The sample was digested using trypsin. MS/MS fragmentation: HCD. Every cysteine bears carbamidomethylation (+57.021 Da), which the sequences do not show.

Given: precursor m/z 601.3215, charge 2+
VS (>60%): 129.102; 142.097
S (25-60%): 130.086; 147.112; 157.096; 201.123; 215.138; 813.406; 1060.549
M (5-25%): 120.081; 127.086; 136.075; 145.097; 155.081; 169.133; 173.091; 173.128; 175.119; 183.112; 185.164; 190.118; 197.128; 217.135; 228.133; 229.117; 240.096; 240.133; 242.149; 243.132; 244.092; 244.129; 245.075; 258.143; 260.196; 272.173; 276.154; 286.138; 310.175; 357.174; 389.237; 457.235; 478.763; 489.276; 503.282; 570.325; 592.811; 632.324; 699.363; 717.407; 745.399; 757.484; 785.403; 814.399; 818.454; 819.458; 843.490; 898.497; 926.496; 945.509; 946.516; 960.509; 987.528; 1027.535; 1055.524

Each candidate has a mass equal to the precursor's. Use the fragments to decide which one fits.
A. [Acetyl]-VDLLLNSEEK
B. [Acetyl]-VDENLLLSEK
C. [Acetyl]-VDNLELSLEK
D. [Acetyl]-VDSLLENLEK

Option: D; peptide: [Acetyl]-VDSLLENLEK.

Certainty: 0.90
Interpreted peaks:
y(1)-H2O: 129.102
y(1)-NH3: 130.086
y(1): 147.112
a(2): 229.117
y(2)-H2O: 258.143
y(2): 276.154
int(LEN): 357.174
y(3): 389.237
b(4): 457.235
y(4): 503.282
parent-NH3++: 592.811
y(5): 632.324
b(6): 699.363
y(6): 745.399
a(7): 785.403
b(7): 813.406
b(8): 926.496
y(8): 945.509
y(8) iso1: 946.516
a(9): 1027.535
b(9): 1055.524
y(9): 1060.549